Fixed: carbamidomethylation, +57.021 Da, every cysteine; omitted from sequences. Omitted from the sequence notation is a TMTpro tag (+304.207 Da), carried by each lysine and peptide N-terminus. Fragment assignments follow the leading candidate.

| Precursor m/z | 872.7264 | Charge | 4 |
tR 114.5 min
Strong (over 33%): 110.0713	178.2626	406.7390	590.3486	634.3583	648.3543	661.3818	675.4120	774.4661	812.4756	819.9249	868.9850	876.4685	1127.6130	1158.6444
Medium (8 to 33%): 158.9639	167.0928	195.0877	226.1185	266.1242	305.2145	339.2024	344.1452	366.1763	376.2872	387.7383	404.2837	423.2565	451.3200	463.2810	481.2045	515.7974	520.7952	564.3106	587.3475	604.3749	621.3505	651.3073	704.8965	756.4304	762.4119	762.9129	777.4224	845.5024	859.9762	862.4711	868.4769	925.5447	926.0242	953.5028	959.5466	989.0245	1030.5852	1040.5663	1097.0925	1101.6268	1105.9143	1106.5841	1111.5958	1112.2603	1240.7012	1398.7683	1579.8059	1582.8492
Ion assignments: 819.9249 (b14^2+); 868.9850 (y14^2+); 876.4685 (b15^2+); 110.0713 (Imm-H); 406.7390 (y4^2+); 661.3818 (b4); 648.3543 (b11^2+); 1158.6444 (b10); 1127.6130 (y7); 812.4756 (y4); 675.4120 (y3); 774.4661 (b5); 590.3486 (b3); 1101.6268 (b9); 845.5024 (b6); 959.5466 (b7); 1030.5852 (b8); 704.8965 (b12^2+); 762.9129 (b13^2+ isotope); 859.9762 (y14-H2O^2+); 463.2810 (y5^2+); 989.0245 (b18^2+); 1398.7683 (y10); 1097.0925 (y18^2+); 868.4769 (prec-NH3^4+); 404.2837 (b1); 451.3200 (y1); 762.4119 (b13^2+); 167.0928 (int GH-CO); 1240.7012 (y8); 777.4224 (y19^3+); 366.1763 (int HLD); 520.7952 (y6^2+); 226.1185 (int PGA); 953.5028 (b17^2+); 376.2872 (a1); 564.3106 (y7^2+); 481.2045 (int HLDD); 756.4304 (y11^2+); 604.3749 (y2); 587.3475 (y2-NH3); 195.0877 (int GH); 339.2024 (int LPGA); 266.1242 (int AGH); 305.2145 (whole tag); 344.1452 (int LDD)
Interpretation: VADALANAAGHLDDLPGALSALSDLHAH[+15.9949]K - highly likely, 90%
PTMs: oxidation on H28 | Elemental formula: C140[13C]14H249N39[15N]4O48 | Calculated monoisotopic mass: 3486.8716 Da | Explained intensity: 75% | Bonds covered: 25 of 28 | Measured neutral mass: 3486.876 Da

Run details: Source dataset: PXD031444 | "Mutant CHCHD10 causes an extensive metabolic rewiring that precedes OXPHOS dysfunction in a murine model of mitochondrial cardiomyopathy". Sample from Mus musculus. Sample conditions: material: heart. Proteins were subjected to digestion with trypsin. Precursors were fragmented using HCD; instrument: Orbitrap Fusion Lumos.